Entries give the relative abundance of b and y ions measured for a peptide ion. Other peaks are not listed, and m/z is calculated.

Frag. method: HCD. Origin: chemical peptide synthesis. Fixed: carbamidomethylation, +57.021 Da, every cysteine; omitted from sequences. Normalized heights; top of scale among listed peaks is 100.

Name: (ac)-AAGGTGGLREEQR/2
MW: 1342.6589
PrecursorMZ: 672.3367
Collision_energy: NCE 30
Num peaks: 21
175.119 100 y1
185.092 38 b2
242.114 45 b3
299.135 36 b4
303.178 89 y2
400.183 17 b5
432.220 34 y3
444.238 7 y7++
457.204 7 b6
472.749 13 y8++
514.226 6 b7
523.273 6 y9++
551.784 11 y10++
561.263 29 y4
580.294 17 y11++
615.813 18 y12++
627.310 4 b8
783.411 12 b9
912.453 19 b10
1041.496 50 b11
1169.555 30 b12

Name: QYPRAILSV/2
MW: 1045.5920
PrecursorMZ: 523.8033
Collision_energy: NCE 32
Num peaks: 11
118.086 9 y1
205.118 24 y2
292.129 16 b2
318.202 1 y3
365.206 2 b6++
616.320 4 b5
658.425 1 y6
729.404 18 b6
755.477 100 y7
842.488 23 b7
929.520 9 b8

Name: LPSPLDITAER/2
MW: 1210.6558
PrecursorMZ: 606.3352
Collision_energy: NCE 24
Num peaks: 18
175.119 3 y1
211.144 20 b2
298.176 25 b3
375.199 2 y3
395.229 2 b4
457.751 35 y8++
476.246 6 y4
501.267 36 y9++
508.313 1 b5
549.793 100 y10++
589.330 9 y5
623.340 5 b6
704.357 9 y6
736.424 1 b7
817.441 4 y7
914.494 34 y8
1001.526 29 y9
1098.579 4 y10

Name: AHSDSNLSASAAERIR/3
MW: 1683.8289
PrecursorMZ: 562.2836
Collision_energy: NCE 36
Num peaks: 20
175.119 10 y1
209.103 50 b2
222.656 3 y3++
288.203 3 y2
296.135 4 b3
401.730 1 y7++
437.249 2 y8++
444.304 4 y3
480.765 5 y9++
537.307 3 y10++
594.328 3 y11++
612.237 3 b6
637.844 47 y12++
695.358 21 y13++
715.421 1 y6
738.874 100 y14++
802.453 3 y7
807.403 2 y15++
873.490 5 y8
960.522 7 y9

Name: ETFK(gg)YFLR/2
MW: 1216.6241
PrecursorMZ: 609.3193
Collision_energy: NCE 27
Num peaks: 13
175.119 27 y1
231.098 8 b2
288.203 23 y2
420.740 15 y5++
435.271 44 y3
494.274 52 y6++
544.798 13 y7++
598.335 100 y4
620.304 4 b4
840.473 35 y5
987.541 34 y6
1043.520 2 b7
1088.589 2 y7